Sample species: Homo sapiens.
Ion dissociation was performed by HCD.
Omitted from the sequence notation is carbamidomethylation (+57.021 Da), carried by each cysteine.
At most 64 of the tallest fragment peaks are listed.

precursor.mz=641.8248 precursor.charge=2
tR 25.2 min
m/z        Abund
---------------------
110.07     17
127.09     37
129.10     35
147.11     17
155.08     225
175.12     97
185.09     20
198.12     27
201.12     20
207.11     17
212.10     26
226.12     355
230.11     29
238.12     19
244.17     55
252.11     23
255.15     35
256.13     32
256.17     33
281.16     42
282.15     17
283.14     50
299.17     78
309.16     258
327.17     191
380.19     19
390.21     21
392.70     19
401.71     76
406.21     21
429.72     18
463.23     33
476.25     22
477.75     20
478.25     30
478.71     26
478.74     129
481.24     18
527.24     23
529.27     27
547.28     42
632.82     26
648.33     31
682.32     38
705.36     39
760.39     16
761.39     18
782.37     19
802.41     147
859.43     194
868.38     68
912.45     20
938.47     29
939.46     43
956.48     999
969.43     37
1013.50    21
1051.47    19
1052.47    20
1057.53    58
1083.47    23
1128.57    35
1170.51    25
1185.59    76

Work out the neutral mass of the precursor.
Neutral mass: 1281.635 Da; formula: (m/z − 1.00728) × 2.

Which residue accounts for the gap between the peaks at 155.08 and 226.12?
The interval measures 71.04 and matches alanine (A), residue mass 71.04.

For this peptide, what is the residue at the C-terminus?
R (arginine).

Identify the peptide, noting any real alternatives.
PGATPGPGTATAER - confident, 99%

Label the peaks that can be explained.
a2 at 127.09, b2 at 155.08, y1 at 175.12, a3 at 198.12, internal-GPG at 212.10, b3 at 226.12, internal-GAT at 230.11, internal-TPG-H2O at 238.12, internal-TPG at 256.13, a4 at 299.17, b4-H2O at 309.16, b4 at 327.17, y8-H2O++ at 392.70, y8++ at 401.71, b5-H2O at 406.21, b6-H2O at 463.23, y4 at 476.25, y10++ at 478.74, b6 at 481.24, y11++ at 529.27, y5 at 547.28, prec-H2O++ at 632.82, y6 at 648.33, y7 at 705.36, y8 at 802.41, y9 at 859.43, y10-H2O at 938.47, y10-NH3 at 939.46, y10 at 956.48, y11 at 1057.53, y12 at 1128.57, y13 at 1185.59

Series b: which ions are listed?
b2, b3, b4 and b6.

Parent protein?
Synapsin-1 (SYN1, P17600), residues 40 to 53.

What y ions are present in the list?
y1, y4, y5, y6, y7, y8, y9, y10, y11, y12 and y13.

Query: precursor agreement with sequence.
By calculation the m/z is 641.8229, which means an error of +2.9 ppm.